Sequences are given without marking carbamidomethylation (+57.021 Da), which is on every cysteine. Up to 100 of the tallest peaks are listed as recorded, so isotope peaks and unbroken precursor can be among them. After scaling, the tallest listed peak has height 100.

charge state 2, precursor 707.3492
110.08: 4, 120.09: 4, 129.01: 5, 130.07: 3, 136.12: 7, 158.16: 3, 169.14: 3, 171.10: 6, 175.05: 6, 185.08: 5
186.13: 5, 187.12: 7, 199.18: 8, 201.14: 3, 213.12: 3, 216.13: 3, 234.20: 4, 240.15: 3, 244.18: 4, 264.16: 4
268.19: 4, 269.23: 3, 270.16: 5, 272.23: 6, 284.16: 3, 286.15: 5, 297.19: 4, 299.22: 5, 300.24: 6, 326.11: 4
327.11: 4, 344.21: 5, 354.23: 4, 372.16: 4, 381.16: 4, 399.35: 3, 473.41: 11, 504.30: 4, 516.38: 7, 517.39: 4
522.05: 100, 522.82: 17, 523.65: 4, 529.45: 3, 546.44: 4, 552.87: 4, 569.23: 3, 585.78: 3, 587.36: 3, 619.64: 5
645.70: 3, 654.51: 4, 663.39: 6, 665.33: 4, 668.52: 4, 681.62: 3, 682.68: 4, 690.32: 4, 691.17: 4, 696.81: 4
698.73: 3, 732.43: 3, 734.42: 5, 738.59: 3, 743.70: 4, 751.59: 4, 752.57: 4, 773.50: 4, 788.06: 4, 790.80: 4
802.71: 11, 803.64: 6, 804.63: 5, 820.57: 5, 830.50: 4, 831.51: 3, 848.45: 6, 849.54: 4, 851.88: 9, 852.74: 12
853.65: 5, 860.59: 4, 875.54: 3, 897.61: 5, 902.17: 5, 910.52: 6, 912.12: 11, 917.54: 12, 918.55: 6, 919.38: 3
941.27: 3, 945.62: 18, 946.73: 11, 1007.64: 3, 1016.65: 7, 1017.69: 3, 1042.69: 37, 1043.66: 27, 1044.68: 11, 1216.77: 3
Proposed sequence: GEGGAPPGQFPFPR (confidence 0.99)
Mods: none
Mass error: +0.1 ppm
Bonds covered: 8 of 13
Source protein: Uncharacterized protein (TGME49_258090, S8GBZ2)
Position in protein: 301-314
Protein's organism: Toxoplasma gondii
Assigned peaks: 120.09 is imm F | 158.16 is y1-NH3 | 169.14 is b2-H2O | 187.12 is b2 | 216.13 is a3 | 244.18 is b3 | 272.23 is y2 | 344.21 is a5 | 354.23 is b5-H2O | 372.16 is b5 | 473.41 is y8^2 | 516.38 is y4 | 522.05 is y9^2 | 663.39 is y5 | 734.42 is b9-NH3 | 773.50 is y6-H2O | 848.45 is y7 | 849.54 is y7 13C | 945.62 is y8 | 946.73 is y8 13C | 1042.69 is y9 | 1043.66 is y9 13C

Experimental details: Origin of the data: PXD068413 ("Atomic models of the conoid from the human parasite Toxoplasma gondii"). Sample: Toxoplasma gondii. The proteins had been digested by trypsin. Data acquired on Orbitrap Eclipse. The fragment scans are low resolution (about ±0.5 m/z).